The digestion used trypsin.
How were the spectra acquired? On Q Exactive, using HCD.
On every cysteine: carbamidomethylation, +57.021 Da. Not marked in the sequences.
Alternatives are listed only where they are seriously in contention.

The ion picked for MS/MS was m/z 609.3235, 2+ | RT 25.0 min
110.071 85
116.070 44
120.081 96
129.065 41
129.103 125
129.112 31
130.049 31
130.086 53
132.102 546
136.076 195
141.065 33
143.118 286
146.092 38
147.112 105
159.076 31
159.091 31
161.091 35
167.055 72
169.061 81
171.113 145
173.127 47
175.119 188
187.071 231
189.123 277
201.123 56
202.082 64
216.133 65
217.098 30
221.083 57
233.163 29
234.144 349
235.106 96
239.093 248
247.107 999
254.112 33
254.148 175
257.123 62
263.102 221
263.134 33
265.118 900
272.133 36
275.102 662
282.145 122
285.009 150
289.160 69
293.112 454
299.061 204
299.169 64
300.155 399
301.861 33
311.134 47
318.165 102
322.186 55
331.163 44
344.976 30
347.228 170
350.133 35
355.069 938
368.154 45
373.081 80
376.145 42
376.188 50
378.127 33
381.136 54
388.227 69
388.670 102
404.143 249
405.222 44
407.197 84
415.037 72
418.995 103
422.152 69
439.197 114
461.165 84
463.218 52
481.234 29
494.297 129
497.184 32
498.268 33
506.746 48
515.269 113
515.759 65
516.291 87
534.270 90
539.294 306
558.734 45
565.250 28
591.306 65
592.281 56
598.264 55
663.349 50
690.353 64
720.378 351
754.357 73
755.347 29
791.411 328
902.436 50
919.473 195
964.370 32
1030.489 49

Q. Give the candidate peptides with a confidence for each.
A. {"GLQQAGFQVNR": "very high"}

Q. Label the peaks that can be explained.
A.
m/z 720.378: y6
m/z 791.411: y7
m/z 143.118: a2
m/z 919.473: y8
m/z 175.119: y1
m/z 171.113: b2
m/z 282.145: b3-NH3
m/z 120.081: imm(F)
m/z 516.291: y4
m/z 388.227: y3
m/z 289.160: y2
m/z 515.759: y9-NH3++
m/z 299.169: b3
m/z 663.349: y5
m/z 902.436: y8-NH3
m/z 1030.489: y9-NH3
m/z 272.133: y2-NH3
m/z 498.268: b5
m/z 129.112: imm(R)
m/z 481.234: b5-NH3